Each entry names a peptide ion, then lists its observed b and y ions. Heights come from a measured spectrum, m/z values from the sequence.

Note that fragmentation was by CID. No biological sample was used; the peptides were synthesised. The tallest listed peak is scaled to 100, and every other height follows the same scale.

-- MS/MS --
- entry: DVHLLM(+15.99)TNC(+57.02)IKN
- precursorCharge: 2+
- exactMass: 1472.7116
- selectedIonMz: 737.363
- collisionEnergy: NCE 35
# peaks
215.103 2.4 <b2>
261.156 14.1 <y2>
352.162 33.0 <b3>
363.186 1.0 <b6++>
374.240 4.1 <y3>
375.184 2.0 <y6++>
448.702 2.5 <y7++>
465.246 33.0 <b4>
470.731 2.5 <b8++>
505.244 17.1 <y8++>
534.270 9.7 <y4>
550.747 12.0 <b9++>
578.330 26.1 <b5>
607.289 13.6 <b10++>
630.315 100.0 <y10++>
648.313 15.1 <y5>
671.336 35.7 <b11++>
679.850 76.7 <y11++>
725.365 21.0 <b6>
749.361 13.2 <y6>
826.413 11.0 <b7>
896.396 31.5 <y7>
940.456 11.2 <b8>
1009.481 47.0 <y8>
1100.486 19.1 <b9>
1122.565 30.3 <y9>
1213.570 71.2 <b10>
1259.624 3.0 <y10>
1341.665 3.9 <b11>
1358.692 0.2 <y11>

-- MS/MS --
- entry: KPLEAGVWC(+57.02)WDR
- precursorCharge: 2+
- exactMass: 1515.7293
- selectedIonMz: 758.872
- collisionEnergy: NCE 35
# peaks
226.155 7.3 <b2>
290.146 3.2 <y2>
339.239 7.8 <b3>
348.208 0.6 <b7++>
441.248 0.9 <b8++>
461.205 0.7 <y6++>
468.282 12.0 <b4>
476.225 8.9 <y3>
521.263 8.5 <b9++>
525.235 3.0 <y8++>
539.319 23.3 <b5>
589.756 1.3 <y9++>
596.340 6.9 <b6>
614.303 1.7 <b10++>
636.256 28.2 <y4>
646.298 4.1 <y10++>
671.816 3.7 <b11++>
694.824 54.7 <y11++>
695.409 61.9 <b7>
822.335 77.4 <y5>
881.488 12.8 <b8>
921.404 20.0 <y6>
978.425 86.4 <y7>
1041.519 6.9 <b9>
1049.462 81.8 <y8>
1178.505 100.0 <y9>
1227.598 3.7 <b10>
1291.589 42.9 <y10>
1342.625 28.7 <b11>
1388.642 54.0 <y11>

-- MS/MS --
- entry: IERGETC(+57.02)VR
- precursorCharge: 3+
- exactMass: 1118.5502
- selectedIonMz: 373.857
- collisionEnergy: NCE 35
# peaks
137.597 0.2 <y2++>
175.119 3.7 <y1>
200.121 1.0 <b3++>
217.613 4.8 <y3++>
243.134 6.4 <b2>
268.136 11.4 <y4++>
274.187 14.4 <y2>
293.153 7.4 <b5++>
332.658 0.5 <y5++>
343.677 14.7 <b6++>
361.169 2.6 <y6++>
399.235 1.3 <b3>
423.692 4.1 <b7++>
434.218 19.7 <y3>
439.219 47.5 <y7++>
456.257 1.4 <b4>
473.227 3.2 <b8++>
503.740 100.0 <y8++>
535.266 10.5 <y4>
585.299 7.5 <b5>
664.308 0.1 <y5>
686.347 1.5 <b6>
721.330 0.4 <y6>
846.377 0.3 <b7>

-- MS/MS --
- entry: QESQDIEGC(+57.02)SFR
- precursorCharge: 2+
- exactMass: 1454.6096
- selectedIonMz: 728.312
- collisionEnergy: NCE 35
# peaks
258.108 4.8 <b2>
322.187 5.4 <y2>
345.140 2.3 <b3>
378.161 0.2 <y6++>
409.219 20.9 <y3>
434.703 0.2 <y7++>
473.199 1.8 <b4>
492.216 0.3 <y8++>
556.245 3.8 <y9++>
569.250 9.4 <y4>
588.226 5.4 <b5>
599.761 9.2 <y10++>
626.271 78.4 <y5>
664.283 2.5 <y11++>
701.310 9.5 <b6>
755.314 100.0 <y6>
830.353 7.1 <b7>
868.398 28.4 <y7>
887.374 2.1 <b8>
983.425 30.2 <y8>
1047.405 3.6 <b9>
1111.484 5.1 <y9>
1134.437 1.2 <b10>
1198.516 26.2 <y10>
1281.505 2.0 <b11>
1327.558 0.6 <y11>

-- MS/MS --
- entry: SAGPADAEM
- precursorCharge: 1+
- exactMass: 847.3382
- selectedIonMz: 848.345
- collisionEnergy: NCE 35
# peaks
279.101 0.5 <y2>
313.151 0.7 <b4>
350.138 0.2 <y3>
384.188 7.4 <b5>
465.165 4.9 <y4>
499.215 16.5 <b6>
536.202 1.0 <y5>
570.252 30.2 <b7>
633.255 35.4 <y6>
690.276 100.0 <y7>
699.294 80.9 <b8>

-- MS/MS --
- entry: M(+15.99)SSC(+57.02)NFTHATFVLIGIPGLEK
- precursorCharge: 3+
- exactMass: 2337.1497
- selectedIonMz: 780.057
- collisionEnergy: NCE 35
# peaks
272.160 2.7 <y5++>
276.155 0.5 <y2>
322.107 3.4 <b3>
357.213 1.1 <y7++>
446.261 0.7 <y4>
470.297 1.9 <y9++>
482.137 0.9 <b4>
491.181 2.8 <b8++>
543.314 38.7 <y5>
577.224 1.4 <b10++>
593.366 1.9 <y11++>
596.180 4.9 <b5>
643.890 3.0 <y12++>
650.758 10.6 <b11++>
656.398 36.0 <y6>
679.408 5.3 <y13++>
713.419 100.0 <y7>
747.938 53.0 <y14++>
756.834 91.1 <b13++>
798.461 7.0 <y15++>
813.376 50.5 <b14++>
826.503 31.1 <y8>
841.887 62.7 <b15++>
844.296 4.2 <b7>
898.429 27.1 <b16++>
929.017 1.2 <y17++>
939.587 16.7 <y9>
946.955 0.8 <b17++>
975.466 2.3 <b18++>
981.355 1.4 <b8>
1009.032 4.9 <y18++>
1032.008 3.7 <b19++>
1038.656 4.5 <y10>
1185.724 5.5 <y11>
1300.509 0.7 <b11>

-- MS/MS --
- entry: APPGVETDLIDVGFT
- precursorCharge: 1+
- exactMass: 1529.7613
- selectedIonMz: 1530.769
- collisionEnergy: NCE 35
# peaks
423.224 0.1 <y4>
538.251 0.2 <y5>
551.282 2.1 <b6>
651.335 0.9 <y6>
652.330 2.5 <b7>
764.419 0.9 <y7>
767.357 8.7 <b8>
879.446 0.6 <y8>
880.441 16.9 <b9>
980.494 1.0 <y9>
993.525 47.8 <b10>
1108.552 46.6 <b11>
1109.536 6.0 <y10>
1207.620 100.0 <b12>
1208.604 11.4 <y11>
1264.642 15.9 <b13>
1265.626 2.1 <y12>
1362.679 19.2 <y13>
1411.710 53.2 <b14>
1459.731 8.6 <y14>

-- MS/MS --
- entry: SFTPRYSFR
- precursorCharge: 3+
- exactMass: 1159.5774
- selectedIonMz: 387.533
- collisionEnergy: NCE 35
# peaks
161.597 0.1 <y2++>
175.119 0.4 <y1>
205.113 0.2 <y3++>
235.108 18.7 <b2>
286.645 0.2 <y4++>
295.158 0.1 <b5++>
322.187 0.5 <y2>
336.155 2.4 <b3>
364.696 1.3 <y5++>
376.690 1.3 <b6++>
409.219 0.3 <y3>
413.222 28.8 <y6++>
420.206 0.1 <b7++>
433.208 0.1 <b4>
463.746 100.0 <y7++>
493.740 0.2 <b8++>
537.280 3.0 <y8++>
572.283 0.4 <y4>
589.309 0.1 <b5>
752.373 0.1 <b6>
825.437 0.1 <y6>

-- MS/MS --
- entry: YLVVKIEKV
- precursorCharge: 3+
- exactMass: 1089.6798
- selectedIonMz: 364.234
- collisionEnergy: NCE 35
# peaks
118.086 0.9 <y1>
188.116 0.1 <y3++>
244.658 2.8 <y4++>
246.181 1.0 <y2>
277.155 23.8 <b2>
302.197 0.6 <b5++>
308.705 2.5 <y5++>
358.239 18.1 <y6++>
358.739 18.1 <b6++>
375.224 0.5 <y3>
376.223 1.4 <b3>
407.773 100.0 <y7++>
423.260 0.1 <b7++>
464.315 17.8 <y8++>
475.292 0.6 <b4>
487.308 2.7 <b8++>
488.308 3.6 <y4>
603.386 0.3 <b5>
616.403 2.1 <y5>
715.471 0.7 <y6>
716.471 0.5 <b6>
845.513 0.1 <b7>

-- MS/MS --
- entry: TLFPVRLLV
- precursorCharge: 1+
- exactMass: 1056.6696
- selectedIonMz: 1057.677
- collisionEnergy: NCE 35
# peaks
344.254 4.4 <y3>
362.207 3.6 <b3>
459.260 2.7 <b4>
500.355 13.7 <y4>
558.329 3.0 <b5>
599.424 1.1 <y5>
696.477 48.0 <y6>
714.430 100.0 <b6>
827.514 39.6 <b7>
843.545 22.3 <y7>
940.598 77.6 <b8>
956.629 15.8 <y8>

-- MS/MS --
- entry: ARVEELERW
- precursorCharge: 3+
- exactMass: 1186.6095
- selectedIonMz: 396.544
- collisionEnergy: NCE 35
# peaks
164.111 0.1 <b3++>
181.103 0.1 <y2++>
205.097 5.3 <y1>
228.146 11.0 <b2>
228.632 11.0 <b4++>
245.624 4.8 <y3++>
293.153 28.5 <b5++>
302.166 34.1 <y4++>
327.214 27.1 <b3>
349.695 50.2 <b6++>
361.198 17.2 <y2>
366.687 5.4 <y5++>
414.217 8.7 <b7++>
431.209 0.5 <y6++>
456.257 16.5 <b4>
480.743 1.7 <y7++>
490.241 100.0 <y3>
492.267 13.5 <b8++>
558.793 7.7 <y8++>
585.299 47.0 <b5>
603.325 24.9 <y4>
698.383 3.8 <b6>
732.367 2.7 <y5>